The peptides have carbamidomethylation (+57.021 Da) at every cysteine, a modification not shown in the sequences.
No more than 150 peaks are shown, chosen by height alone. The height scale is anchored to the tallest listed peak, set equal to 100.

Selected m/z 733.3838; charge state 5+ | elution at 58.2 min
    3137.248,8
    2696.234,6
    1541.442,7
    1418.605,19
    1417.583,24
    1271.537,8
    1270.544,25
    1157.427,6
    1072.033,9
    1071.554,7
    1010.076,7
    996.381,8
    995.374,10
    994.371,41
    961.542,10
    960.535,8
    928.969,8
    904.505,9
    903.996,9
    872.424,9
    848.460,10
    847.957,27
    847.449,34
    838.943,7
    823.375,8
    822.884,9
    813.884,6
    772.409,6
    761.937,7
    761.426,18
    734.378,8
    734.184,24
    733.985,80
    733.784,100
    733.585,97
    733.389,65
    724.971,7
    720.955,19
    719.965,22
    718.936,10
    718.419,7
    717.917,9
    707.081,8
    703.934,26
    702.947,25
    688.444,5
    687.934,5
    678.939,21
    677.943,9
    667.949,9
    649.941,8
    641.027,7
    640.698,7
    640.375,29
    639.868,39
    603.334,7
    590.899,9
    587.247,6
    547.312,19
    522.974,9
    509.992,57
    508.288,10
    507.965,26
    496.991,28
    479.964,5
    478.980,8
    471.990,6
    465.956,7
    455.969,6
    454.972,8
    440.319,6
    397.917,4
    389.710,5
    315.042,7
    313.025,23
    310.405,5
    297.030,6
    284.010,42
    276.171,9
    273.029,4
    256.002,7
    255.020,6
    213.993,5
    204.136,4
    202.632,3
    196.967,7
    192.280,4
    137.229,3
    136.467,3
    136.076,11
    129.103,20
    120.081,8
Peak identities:
- 120.081: imm(F)
- 136.076: imm(Y)
- 276.171: y2
- 507.965: y14+++
- 547.312: y9++
- 587.247: b5
- 639.868: y11++
- 640.375: y11++ isotope
- 640.698: y18+++
- 717.917: y13++
- 718.419: y13++ isotope
- 733.389: precursor^5
- 733.585: precursor^5 isotope
- 733.784: precursor^5 2nd isotope
- 733.985: precursor^5 3rd isotope
- 761.426: y14++
- 813.884: b13-H2O++
- 822.884: b13++
- 838.943: y16-NH3++
- 847.449: y16++
- 847.957: y16++ isotope
- 848.460: y16++ 2nd isotope
- 872.424: b14++
- 903.996: y17++
- 904.505: y17++ isotope
- 928.969: b15++
- 960.535: y18++
- 994.371: b8
- 995.374: b8 isotope
- 996.381: b8 2nd isotope
- 1010.076: y19++
- 1157.427: b9
- 1270.544: b10
- 1271.537: b10 isotope
- 1417.583: b11
Suggested sequence: [Acetyl]-GTRDDEYDYLFKVVLIGDSGVGKSNLLSRFTR
Confidence: fairly confident
Modifications: acetylation on the N-terminus
Explained intensity: 56%

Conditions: The material is from Homo sapiens. The digest was prepared with trypsin. Fragmentation = HCD.